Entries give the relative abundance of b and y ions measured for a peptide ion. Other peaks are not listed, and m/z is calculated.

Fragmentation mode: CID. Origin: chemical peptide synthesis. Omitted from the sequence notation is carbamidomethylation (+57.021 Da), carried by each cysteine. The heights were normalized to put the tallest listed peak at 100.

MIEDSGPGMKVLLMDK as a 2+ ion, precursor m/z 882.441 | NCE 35
262.140/4 <y2>
374.174/7 <b3>
393.180/33 <y3>
489.201/13 <b4>
506.264/26 <y4>
523.736/4 <b10++>
566.317/9 <y10++>
576.233/7 <b5>
594.828/9 <y11++>
619.348/28 <y5>
629.812/7 <b12++>
633.255/9 <b6>
638.344/96 <y12++>
686.354/13 <b13++>
695.857/43 <y13++>
718.417/30 <y6>
730.308/2 <b7>
751.874/35 <b14++>
760.378/100 <y14++>
787.329/17 <b8>
809.388/28 <b15++>
816.920/35 <y15++>
846.512/54 <y7>
918.370/15 <b9>
977.552/11 <y8>
1034.574/11 <y9>
1046.464/9 <b10>
1131.626/80 <y10>
1145.533/35 <b11>
1188.648/72 <y11>
1258.617/50 <b12>
1275.680/48 <y12>
1371.701/46 <b13>
1390.707/20 <y13>
1502.742/33 <b14>
1519.750/20 <y14>
1617.769/37 <b15>

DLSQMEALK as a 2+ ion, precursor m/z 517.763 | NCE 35
147.113/1 <y1>
229.118/31 <b2>
260.197/6 <y2>
296.162/1 <y5++>
316.150/8 <b3>
331.234/11 <y3>
360.191/1 <y6++>
403.707/15 <y7++>
444.209/3 <b4>
460.277/19 <y4>
575.249/5 <b5>
591.317/17 <y5>
704.292/5 <b6>
719.376/15 <y6>
775.329/3 <b7>
806.408/100 <y7>
888.413/16 <b8>

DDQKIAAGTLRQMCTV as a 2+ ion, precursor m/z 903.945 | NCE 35
359.120/6 <b3>
379.165/4 <y3>
487.215/9 <b4>
510.205/2 <y4>
585.317/2 <b11++>
600.299/25 <b5>
638.264/3 <y5>
649.347/3 <b12++>
660.842/1 <y12++>
671.336/19 <b6>
714.867/6 <b13++>
724.889/13 <y13++>
742.373/15 <b7>
788.919/100 <y14++>
794.365/34 <y6>
799.394/5 <b8>
845.406/28 <b15++>
846.432/38 <y15++>
907.449/3 <y7>
1008.497/12 <y8>
1013.526/4 <b10>
1065.518/61 <y9>
1136.555/47 <y10>
1169.627/12 <b11>
1207.592/89 <y11>
1297.686/5 <b12>
1320.676/38 <y12>
1428.726/12 <b13>
1448.771/2 <y13>

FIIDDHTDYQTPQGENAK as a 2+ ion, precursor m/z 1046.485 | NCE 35
332.193/4 <y3>
461.235/2 <y4>
489.271/2 <b4>
518.257/11 <y5>
604.298/5 <b5>
646.315/2 <y6>
723.830/2 <b12++>
741.357/16 <b6>
743.368/100 <y7>
744.839/34 <y13++>
802.353/11 <y14++>
842.404/16 <b7>
844.416/51 <y8>
859.866/20 <y15++>
880.892/2 <b15++>
916.408/32 <y16++>
937.913/3 <b16++>
957.431/41 <b8>
972.474/14 <y9>
973.432/22 <b17++>
1120.495/22 <b9>
1135.538/43 <y10>
1248.553/43 <b10>
1250.565/29 <y11>
1349.601/56 <b11>
1351.612/36 <y12>
1446.654/1 <b12>
1488.671/18 <y13>
1574.712/11 <b13>
1603.698/7 <y14>
1631.734/2 <b14>
1718.725/5 <y15>
1760.776/9 <b15>
1831.809/2 <y16>
1874.819/4 <b16>
1945.856/2 <b17>

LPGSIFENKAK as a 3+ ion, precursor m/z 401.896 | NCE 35
211.144/2 <b2>
230.648/2 <y4++>
368.703/1 <y6++>
460.288/1 <y4>
468.282/2 <b5>
497.272/31 <y9++>
545.798/100 <y10++>
589.330/2 <y5>

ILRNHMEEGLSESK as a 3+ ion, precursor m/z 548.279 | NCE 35
227.175/12 <b2>
234.145/24 <y2>
317.693/22 <b5++>
363.187/2 <y3>
375.187/4 <y7++>
383.277/26 <b3>
439.709/16 <y8++>
447.734/40 <b7++>
450.219/12 <y4>
497.319/8 <b4>
505.229/36 <y9++>
512.256/38 <b8++>
540.766/20 <b9++>
563.304/2 <y5>
597.308/10 <b10++>
620.325/30 <y6>
634.378/38 <b5>
640.824/8 <b11++>
705.346/70 <b12++>
708.830/100 <y12++>
748.862/20 <b13++>
749.368/40 <y7>
765.419/12 <b6>
878.410/28 <y8>
1009.451/6 <y9>

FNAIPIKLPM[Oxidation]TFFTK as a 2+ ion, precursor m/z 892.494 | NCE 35
262.119/6 <b2>
333.156/24 <b3>
395.229/1 <y3>
446.240/8 <b4>
542.297/1 <y4>
543.293/1 <b5>
564.810/3 <y9++>
621.849/1 <b11++>
643.345/2 <y5>
656.377/2 <b6>
669.878/30 <y11++>
695.384/1 <b12++>
726.420/6 <y12++>
761.939/4 <y13++>
784.472/2 <b7>
790.380/1 <y6>
818.960/3 <y14++>
819.442/3 <b14++>
897.556/2 <b8>
1000.517/13 <y8>
1128.612/9 <y9>
1141.644/1 <b10>
1241.696/2 <y10>
1242.692/1 <b11>
1338.749/100 <y11>
1389.760/2 <b12>
1536.828/2 <b13>
1637.876/1 <b14>

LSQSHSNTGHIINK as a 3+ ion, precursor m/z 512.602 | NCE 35
201.123/10 <b2>
261.156/6 <y2>
312.695/8 <y5++>
341.206/4 <y6++>
374.240/14 <y3>
391.730/6 <y7++>
416.214/4 <b4>
428.201/4 <b8++>
448.751/4 <y8++>
487.324/20 <y4>
492.267/24 <y9++>
525.242/12 <b10++>
553.273/6 <b5>
560.797/24 <y10++>
581.784/24 <b11++>
604.313/42 <y11++>
624.383/10 <y5>
638.326/16 <b12++>
640.305/2 <b6>
668.342/36 <y12++>
681.404/8 <y6>
695.347/40 <b13++>
711.858/100 <y13++>
754.348/2 <b7>
782.452/4 <y7>
855.396/2 <b8>
896.495/2 <y8>
912.417/4 <b9>
983.527/6 <y9>

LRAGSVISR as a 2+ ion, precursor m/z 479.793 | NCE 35
175.119/22 <y1>
262.151/6 <y2>
270.192/18 <b2>
341.230/3 <b3>
375.235/7 <y3>
392.737/3 <b8++>
398.251/3 <b4>
423.251/17 <y8++>
474.303/4 <y4>
485.283/2 <b5>
561.336/8 <y5>
584.352/31 <b6>
618.357/28 <y6>
689.394/100 <y7>
697.436/41 <b7>
784.468/22 <b8>

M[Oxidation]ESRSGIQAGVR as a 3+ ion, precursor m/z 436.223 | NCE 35
175.119/10 <y1>
201.627/2 <y4++>
260.613/2 <b4++>
265.656/20 <y5++>
274.187/5 <y2>
277.085/12 <b2>
322.198/5 <y6++>
331.209/58 <y3>
332.640/12 <b6++>
389.182/35 <b7++>
394.225/2 <y8++>
402.246/100 <y4>
453.211/50 <b8++>
472.275/5 <y9++>
488.729/27 <b9++>
515.791/90 <y10++>
517.240/20 <b10++>
520.218/5 <b4>
530.305/73 <y5>
566.774/2 <b11++>
580.313/38 <y11++>
664.272/18 <b6>
777.356/25 <b7>